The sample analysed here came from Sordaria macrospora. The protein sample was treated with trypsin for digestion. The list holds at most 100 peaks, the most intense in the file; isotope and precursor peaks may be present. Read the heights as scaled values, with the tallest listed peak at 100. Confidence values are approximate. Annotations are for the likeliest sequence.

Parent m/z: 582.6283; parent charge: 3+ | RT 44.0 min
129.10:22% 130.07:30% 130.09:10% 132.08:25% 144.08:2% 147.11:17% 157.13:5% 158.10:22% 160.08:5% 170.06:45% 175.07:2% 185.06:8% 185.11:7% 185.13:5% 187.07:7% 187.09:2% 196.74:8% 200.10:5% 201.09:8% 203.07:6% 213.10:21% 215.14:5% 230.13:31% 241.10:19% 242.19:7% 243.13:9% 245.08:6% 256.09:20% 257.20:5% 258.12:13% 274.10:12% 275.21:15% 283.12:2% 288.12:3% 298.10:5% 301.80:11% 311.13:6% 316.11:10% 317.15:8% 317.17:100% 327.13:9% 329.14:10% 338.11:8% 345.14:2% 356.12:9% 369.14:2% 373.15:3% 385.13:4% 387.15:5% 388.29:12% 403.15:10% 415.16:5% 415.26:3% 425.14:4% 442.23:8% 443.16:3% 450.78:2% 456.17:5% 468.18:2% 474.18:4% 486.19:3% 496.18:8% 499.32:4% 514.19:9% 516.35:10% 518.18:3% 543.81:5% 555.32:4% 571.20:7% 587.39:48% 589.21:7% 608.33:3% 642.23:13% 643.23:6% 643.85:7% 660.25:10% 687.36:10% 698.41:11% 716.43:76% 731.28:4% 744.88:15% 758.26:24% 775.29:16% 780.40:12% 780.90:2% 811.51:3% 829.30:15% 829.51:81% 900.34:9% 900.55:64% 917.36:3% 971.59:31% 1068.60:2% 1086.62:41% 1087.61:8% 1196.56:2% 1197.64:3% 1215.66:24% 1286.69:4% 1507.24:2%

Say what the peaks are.
y1-H2O (129.10), y1-NH3 (130.09), y1 (147.11), internal AL-CO (157.13), internal DS-CO (175.07), internal DS-H2O (185.06), internal AL (185.13), internal AD (187.07), internal AQ (200.10), internal AE (201.09), internal DS (203.07), internal LE-CO (215.14), a2 (230.13), internal LK (242.19), internal LE (243.13), internal ED (245.08), internal ADS-H2O (256.09), y2-H2O (257.20), b2 (258.12), internal ADS (274.10), y2 (275.21), internal SAE (288.12), internal AED-H2O (298.10), internal EAQ-H2O (311.13), internal AED (316.11), internal EAQ (329.14), internal ADSA (345.14), b3 (373.15), internal AEDA (387.15), y3 (388.29), internal DSAE (403.15), y7++ (415.26), internal LEAQ (442.23), y8++ (450.78), y4-NH3 (499.32), y4 (516.35), y10++ (543.81), y5 (587.39), y11++ (608.33), y12++ (643.85), y13++ (687.36), y6-H2O (698.41), y6 (716.43), y14++ (744.88), b7 (775.29), y15++ (780.40), y15++ 13C (780.90), y7-H2O (811.51), y7 (829.51), y8 (900.55), b9 (917.36), y9 (971.59), y10-H2O (1068.60), y10 (1086.62), y11-H2O (1197.64), y11 (1215.66), y12 (1286.69)

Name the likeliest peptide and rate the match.
1) WADSAEDAALEAQLKK - 99%

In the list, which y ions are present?
y1, y2, y3, y4, y5, y6, y7, y8, y9, y10, y11, y12, y13, y14 and y15.